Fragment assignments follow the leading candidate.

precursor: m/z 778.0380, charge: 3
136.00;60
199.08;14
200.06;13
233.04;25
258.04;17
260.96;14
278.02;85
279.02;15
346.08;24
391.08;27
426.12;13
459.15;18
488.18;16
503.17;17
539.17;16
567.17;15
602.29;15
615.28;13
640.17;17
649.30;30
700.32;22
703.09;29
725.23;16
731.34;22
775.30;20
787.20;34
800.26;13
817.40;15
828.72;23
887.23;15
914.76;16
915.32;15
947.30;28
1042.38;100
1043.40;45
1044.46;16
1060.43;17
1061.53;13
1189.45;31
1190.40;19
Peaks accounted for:
503.17	y4
817.40	y7 +NAE
1042.38	y10 +PGA
1189.45	y11 +F
828.72	y15²⁺
914.76	y17²⁺ +GN[Deamidated]
278.02	b2 +YN
391.08	b3 +L
258.04	y2-H2O
615.28	y5-NH3
260.96	b2-NH3
800.26	y14²⁺ or y7-NH3
136.00	immonium Y
1043.40	y10 isotope
1190.40	y11 isotope
Rank 1: YNLLGN[Deamidated]GSHWFPGANAEQVEK
Certainty: 0.90
Modified residues: deamidation on N6; Precursor error: +0.1 ppm; Taxon: Trichodesmium erythraeum; Observed mass: 2331.092 Da

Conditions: The sample was sourced from Trichodesmium erythraeum IMS101. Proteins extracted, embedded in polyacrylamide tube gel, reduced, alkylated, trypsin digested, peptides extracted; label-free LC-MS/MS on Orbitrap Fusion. Recorded for this sample: strain: IMS101. Enzyme: trypsin. Note that the instrument was Orbitrap Fusion. Low-resolution MS/MS; allow 0.5 m/z on fragment masses.